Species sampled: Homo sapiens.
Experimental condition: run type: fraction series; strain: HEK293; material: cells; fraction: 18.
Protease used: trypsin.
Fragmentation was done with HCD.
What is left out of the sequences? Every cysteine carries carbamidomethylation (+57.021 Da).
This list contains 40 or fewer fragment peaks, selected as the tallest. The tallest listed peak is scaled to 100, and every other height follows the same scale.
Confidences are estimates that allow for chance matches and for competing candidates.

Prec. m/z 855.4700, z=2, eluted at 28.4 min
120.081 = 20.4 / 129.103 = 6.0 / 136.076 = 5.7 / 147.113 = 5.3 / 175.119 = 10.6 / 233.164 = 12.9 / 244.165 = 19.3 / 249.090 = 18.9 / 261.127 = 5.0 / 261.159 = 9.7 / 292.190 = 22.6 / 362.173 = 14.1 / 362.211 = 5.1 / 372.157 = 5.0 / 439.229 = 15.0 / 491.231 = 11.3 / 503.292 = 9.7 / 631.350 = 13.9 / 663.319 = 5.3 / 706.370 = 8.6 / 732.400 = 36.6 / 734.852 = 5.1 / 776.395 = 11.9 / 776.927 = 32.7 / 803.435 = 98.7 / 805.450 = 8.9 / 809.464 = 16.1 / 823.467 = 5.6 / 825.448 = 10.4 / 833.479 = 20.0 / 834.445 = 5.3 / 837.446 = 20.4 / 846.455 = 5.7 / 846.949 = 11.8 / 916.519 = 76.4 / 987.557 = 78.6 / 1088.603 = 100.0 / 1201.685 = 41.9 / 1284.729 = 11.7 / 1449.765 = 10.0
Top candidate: FLTM[Oxidation]LTAIATQGAISR
Confidence in the match: firm
Alternatives: none found
Molecular formula: C75H128N20O23S; Matched intensity: 74%; Bonds covered: 10 of 15; From protein: Neuropilin-2 (NRP2, O60462); Observed mass: 1708.925 Da; Residues the ladder does not order: F1-L2, T3-M4, G12-S15
Peak identities:
120.081 = 20.4 = F immonium / 129.103 = 6.0 = unassigned / 136.076 = 5.7 = unassigned / 147.113 = 5.3 = unassigned / 175.119 = 10.6 = y1 / 233.164 = 12.9 = a2 / 244.165 = 19.3 = unassigned / 249.090 = 18.9 = internal TM[Oxidation] / 261.127 = 5.0 = internal M[Oxidation]L / 261.159 = 9.7 = b2 / 292.190 = 22.6 = unassigned / 362.173 = 14.1 = internal LTM[Oxidation] / 362.211 = 5.1 = unassigned / 372.157 = 5.0 = unassigned / 439.229 = 15.0 = unassigned / 491.231 = 11.3 = b4-H2O / 503.292 = 9.7 = y5 / 631.350 = 13.9 = y6 / 663.319 = 5.3 = unassigned / 706.370 = 8.6 = unassigned / 732.400 = 36.6 = y7 / 734.852 = 5.1 = unassigned / 776.395 = 11.9 = b7-H2O / 776.927 = 32.7 = unassigned / 803.435 = 98.7 = y8 / 805.450 = 8.9 = unassigned / 809.464 = 16.1 = unassigned / 823.467 = 5.6 = p-CH4SO^2 / 825.448 = 10.4 = unassigned / 833.479 = 20.0 = unassigned / 834.445 = 5.3 = unassigned / 837.446 = 20.4 = unassigned / 846.455 = 5.7 = p-H2O^2 / 846.949 = 11.8 = p-NH3^2 / 916.519 = 76.4 = y9 / 987.557 = 78.6 = y10 / 1088.603 = 100.0 = y11 / 1201.685 = 41.9 = y12 / 1284.729 = 11.7 = y13-CH4SO / 1449.765 = 10.0 = y14